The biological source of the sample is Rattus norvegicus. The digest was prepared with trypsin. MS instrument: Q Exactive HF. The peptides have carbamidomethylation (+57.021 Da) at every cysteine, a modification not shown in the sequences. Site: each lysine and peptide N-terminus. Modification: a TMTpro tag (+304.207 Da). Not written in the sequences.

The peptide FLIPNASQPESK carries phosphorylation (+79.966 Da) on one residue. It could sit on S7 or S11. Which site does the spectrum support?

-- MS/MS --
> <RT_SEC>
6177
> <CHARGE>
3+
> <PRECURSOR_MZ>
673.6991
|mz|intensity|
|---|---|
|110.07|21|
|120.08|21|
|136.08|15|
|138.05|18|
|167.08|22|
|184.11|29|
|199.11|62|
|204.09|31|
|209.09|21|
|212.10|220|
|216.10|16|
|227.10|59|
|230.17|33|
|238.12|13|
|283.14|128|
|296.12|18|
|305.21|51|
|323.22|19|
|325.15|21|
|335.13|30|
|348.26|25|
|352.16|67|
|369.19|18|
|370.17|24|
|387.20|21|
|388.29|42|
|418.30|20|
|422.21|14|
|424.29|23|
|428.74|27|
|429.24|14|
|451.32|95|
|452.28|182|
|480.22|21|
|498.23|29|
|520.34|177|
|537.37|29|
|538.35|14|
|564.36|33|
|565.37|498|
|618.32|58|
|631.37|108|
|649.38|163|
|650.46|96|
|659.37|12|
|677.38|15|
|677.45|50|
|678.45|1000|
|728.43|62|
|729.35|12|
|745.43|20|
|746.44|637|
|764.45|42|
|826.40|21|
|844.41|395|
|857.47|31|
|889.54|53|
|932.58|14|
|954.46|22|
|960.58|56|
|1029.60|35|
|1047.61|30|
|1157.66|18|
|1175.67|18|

The signal assigned to y2 at 618.32, y4 at 844.41 and b7 at 1047.61 is compatible with S11 and not with S7. The residue carrying it is S11: FLIPNASQPES[Phospho]K.

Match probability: 99%
Peak annotations:
y1	451.32
y2	618.32
y4	844.41
b1	452.28
b2	565.37
b3	678.45
b5	889.54
b6	960.58
b7	1047.61
b8	1175.67
y2-H3PO4	520.34
y3-H3PO4	649.38
y3-H2O	729.35
y4-H3PO4	746.44
y4-H2O	826.40
y5-H2O	954.46
b7-H2O	1029.60
b8-H2O	1157.66
a1	424.29
a2	537.37
a3	650.46
a6	932.58
int. PN-CO	184.11
int. PE-CO	199.11
int. PE-H2O	209.09
int. PN	212.10
int. SQ	216.10
int. PE	227.10
int. PNA	283.14
int. PNAS	370.17
int. PNASQ	498.23
F immonium	120.08
cleaved tag	305.21